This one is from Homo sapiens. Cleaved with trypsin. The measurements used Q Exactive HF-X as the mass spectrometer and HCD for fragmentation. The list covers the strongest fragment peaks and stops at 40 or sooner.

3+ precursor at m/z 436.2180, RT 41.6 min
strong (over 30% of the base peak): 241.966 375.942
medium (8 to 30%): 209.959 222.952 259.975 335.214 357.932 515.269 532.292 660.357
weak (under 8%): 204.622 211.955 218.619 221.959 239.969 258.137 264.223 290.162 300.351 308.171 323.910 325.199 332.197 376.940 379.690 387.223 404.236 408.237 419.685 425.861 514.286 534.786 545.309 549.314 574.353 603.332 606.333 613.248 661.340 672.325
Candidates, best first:
1) HGLQLGAQS[Phospho]PGR[Label:13C(6)]	firm, 99%
Modified residues: phosphorylation on S9 and a heavy SILAC label on R12; Precursor mass error: +2.7 ppm; Intensity explained: 20%; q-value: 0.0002
Fragment annotation: 335.214 -> y3; 660.357 -> b7-NH3; 532.292 -> b5-NH3; 308.171 -> b3; 606.333 -> b6; 404.236 -> y4-H3PO4; 387.223 -> y8-H3PO4++; 603.332 -> y6-H3PO4; 290.162 -> b3-H2O; 218.619 -> b4++; 549.314 -> b5; 613.248 -> y5-NH3